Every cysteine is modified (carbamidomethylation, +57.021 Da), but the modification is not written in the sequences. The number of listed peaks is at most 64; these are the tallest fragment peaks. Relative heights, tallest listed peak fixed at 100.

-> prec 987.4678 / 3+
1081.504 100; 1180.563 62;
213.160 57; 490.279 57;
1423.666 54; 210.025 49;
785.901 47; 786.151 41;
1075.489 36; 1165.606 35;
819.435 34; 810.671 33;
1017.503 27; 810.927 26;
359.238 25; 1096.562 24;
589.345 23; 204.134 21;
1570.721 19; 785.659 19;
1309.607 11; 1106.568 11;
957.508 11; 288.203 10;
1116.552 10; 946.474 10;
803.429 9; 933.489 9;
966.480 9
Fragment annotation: 213.160 [b2], 288.203 [y2], 359.238 [y3], 490.279 [y4], 589.345 [y5], 819.435 [y7], 966.480 [y8], 1017.503 [y9-CH4SO], 1075.489 [b10], 1081.504 [y9], 1180.563 [y10], 1309.607 [y11], 1423.666 [y12], 1570.721 [y13]
Suggested sequence: LVEAQSNMAMLTTFNEVDM[Oxidation]TEVMALR
Est. probability: 99%
Runners-up: none
Elemental formula: C124H206N32O43S4; Monoisotopic mass: 2959.3799 Da; Share of listed intensity explained: 60%; Species: Pseudomonas putida; Neutral mass: 2959.382 Da

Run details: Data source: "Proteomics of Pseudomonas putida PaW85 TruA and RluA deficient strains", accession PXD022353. Sampled organism(s): Pseudomonas putida KT2440. The sample: strain: PaW85 (KT2440 isogenic); material: whole cells; genotype: rluA deletion; medium: M9 glucose + casamino acids; time: mid-log phase. Cleavage enzyme: trypsin. For these measurements the instrument was LTQ Orbitrap XL.